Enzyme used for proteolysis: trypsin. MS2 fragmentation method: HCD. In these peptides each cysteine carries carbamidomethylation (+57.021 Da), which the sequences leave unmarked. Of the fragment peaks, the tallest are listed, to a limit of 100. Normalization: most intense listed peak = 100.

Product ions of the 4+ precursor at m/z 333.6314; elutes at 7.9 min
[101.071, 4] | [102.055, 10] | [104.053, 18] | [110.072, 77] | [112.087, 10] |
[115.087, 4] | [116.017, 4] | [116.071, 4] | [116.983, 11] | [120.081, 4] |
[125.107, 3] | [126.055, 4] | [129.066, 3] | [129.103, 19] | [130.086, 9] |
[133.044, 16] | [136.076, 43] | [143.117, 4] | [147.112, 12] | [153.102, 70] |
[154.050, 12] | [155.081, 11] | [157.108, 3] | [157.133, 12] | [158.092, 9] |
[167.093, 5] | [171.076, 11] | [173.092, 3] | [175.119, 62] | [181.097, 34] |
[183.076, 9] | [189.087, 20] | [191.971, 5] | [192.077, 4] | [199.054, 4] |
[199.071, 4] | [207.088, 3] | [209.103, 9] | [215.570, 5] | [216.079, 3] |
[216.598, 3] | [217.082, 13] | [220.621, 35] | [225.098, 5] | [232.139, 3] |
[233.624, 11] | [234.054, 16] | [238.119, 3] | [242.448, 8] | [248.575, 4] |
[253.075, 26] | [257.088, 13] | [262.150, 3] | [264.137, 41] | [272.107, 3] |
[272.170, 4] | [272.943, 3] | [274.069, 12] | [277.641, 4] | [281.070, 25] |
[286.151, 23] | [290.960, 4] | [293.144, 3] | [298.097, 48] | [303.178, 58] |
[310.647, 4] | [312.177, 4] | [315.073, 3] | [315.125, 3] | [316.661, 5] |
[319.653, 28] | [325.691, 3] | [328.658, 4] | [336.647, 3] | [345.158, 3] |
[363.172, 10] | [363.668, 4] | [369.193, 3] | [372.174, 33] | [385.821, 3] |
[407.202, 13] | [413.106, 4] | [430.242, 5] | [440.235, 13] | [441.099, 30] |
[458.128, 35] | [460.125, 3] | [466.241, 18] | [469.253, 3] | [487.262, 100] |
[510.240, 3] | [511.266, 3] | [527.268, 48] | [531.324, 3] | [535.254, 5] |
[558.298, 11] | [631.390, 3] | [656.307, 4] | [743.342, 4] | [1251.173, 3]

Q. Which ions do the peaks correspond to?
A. 101.07 imm. Q; 102.06 imm. E; 104.05 imm. M; 110.07 imm. H; 112.09 imm. R-NH3; 133.04 a1; 157.11 y1-H2O; 158.09 y1-NH3; 175.12 y1; 189.09 int(SE-CO); 199.07 int(SE-H2O); 207.09 int(SH-H2O); 217.08 int(SE); 220.62 y3 2+; 225.10 int(SH); 264.14 y4 2+; 286.15 y2-NH3; 298.10 b2; 303.18 y2; 319.65 y5-H2O 2+; 328.66 y5 2+; 363.17 y6-H2O 2+; 372.17 y6 2+; 440.24 y3; 458.13 b3; 510.24 y4-NH3; 527.27 y4; 656.31 y5; 743.34 y6

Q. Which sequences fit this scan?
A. CHCMSESHQR
Chance of being right: 99%

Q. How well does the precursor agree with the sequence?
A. m/z (calc) = 333.6314; error = 0.0 ppm.

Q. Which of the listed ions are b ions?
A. b2 and b3.

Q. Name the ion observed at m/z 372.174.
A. The peak at m/z 372.174 belongs to y6 2+, i.e. the last 6 residues (SESHQR), charge 2+.

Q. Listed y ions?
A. y1, y2, y3, y4, y5 and y6.